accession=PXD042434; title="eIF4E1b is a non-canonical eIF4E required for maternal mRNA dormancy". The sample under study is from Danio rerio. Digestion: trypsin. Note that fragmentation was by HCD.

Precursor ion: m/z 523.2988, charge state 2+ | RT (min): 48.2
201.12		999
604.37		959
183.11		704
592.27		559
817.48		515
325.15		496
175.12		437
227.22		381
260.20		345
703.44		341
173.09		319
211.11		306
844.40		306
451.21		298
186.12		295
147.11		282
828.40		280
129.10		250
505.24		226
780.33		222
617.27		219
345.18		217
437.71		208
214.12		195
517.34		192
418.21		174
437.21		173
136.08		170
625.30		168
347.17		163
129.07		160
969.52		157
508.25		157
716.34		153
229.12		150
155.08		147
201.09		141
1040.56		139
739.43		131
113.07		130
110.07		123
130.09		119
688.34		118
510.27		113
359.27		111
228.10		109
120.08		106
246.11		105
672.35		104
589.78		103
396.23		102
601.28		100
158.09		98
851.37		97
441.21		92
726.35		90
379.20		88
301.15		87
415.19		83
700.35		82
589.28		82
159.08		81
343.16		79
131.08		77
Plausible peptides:
  EVNVSSAVLK: 99%
Error: +1.5 ppm; Protein match: NADH dehydrogenase [ubiquinone] 1 alpha subcomplex subunit 8 (ndufa8, Q6PC22); Residues: 17-26; Precursor neutral mass: 1044.583 Da; Order not fixed by the main ion series: E1-V2, S6-A7
Peak assignments: 201.12 a2; 604.37 y6; 817.48 y8; 325.15 b3-H2O; 260.20 y2; 703.44 y7; 211.11 b2-H2O; 147.11 y1; 129.10 y1-H2O; 345.18 internal-VSSA; 517.34 y5; 229.12 b2; 130.09 y1-NH3; 359.27 y3; 228.10 internal-SSA-H2O; 246.11 internal-SSA; 301.15 internal-NVS; 343.16 b3